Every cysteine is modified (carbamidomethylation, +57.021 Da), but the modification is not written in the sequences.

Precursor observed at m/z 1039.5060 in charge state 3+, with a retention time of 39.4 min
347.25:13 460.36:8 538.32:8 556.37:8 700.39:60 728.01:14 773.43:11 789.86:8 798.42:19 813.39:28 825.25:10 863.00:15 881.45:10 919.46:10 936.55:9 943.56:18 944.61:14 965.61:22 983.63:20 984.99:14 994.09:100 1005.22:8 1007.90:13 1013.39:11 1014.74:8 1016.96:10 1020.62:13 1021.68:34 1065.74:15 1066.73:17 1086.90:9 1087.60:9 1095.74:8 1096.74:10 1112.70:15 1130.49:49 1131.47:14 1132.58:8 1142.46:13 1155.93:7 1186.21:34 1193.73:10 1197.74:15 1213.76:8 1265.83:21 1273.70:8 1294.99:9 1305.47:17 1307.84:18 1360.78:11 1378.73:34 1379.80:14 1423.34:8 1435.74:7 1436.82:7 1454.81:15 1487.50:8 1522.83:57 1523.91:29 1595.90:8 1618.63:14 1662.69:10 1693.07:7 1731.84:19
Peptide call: VTASGLGCPTWPQCFPGSFTPVVVAEVPR 90%
PTMs: only the fixed ones; Intensity explained: 35%; Bond coverage: 10 of 28; Protein: Antibiotic ABC transporter (ctaA, A0A0E7ZIT7); Location: 37-65
Fragment annotation:
* 728.01 = y14 2+
* 881.45 = y16 2+
* 936.55 = y17-H2O 2+
* 943.56 = b18-H2O 2+
* 965.61 = y9
* 984.99 = y18-H2O 2+
* 994.09 = y18 2+
* 1016.96 = b19-H2O 2+
* 1066.73 = y10
* 1086.90 = y19 2+
* 1130.49 = b11
* 1131.47 = b11 13C
* 1186.21 = y21 2+
* 1213.76 = y11
* 1273.70 = b24 2+
* 1294.99 = y23 2+
* 1436.82 = y14-H2O
* 1454.81 = y14
* 1662.69 = b15

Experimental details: The material is from Mycobacterium tuberculosis variant bovis BCG. Experimental condition: strain: BCG; material: membrane vesicles; extract: SDS-PAGE in-gel tryptic digest. Protein digestion was performed with trypsin. Spectra from LTQ Orbitrap Velos Pro. Expect fragment mass errors of up to 0.5 m/z.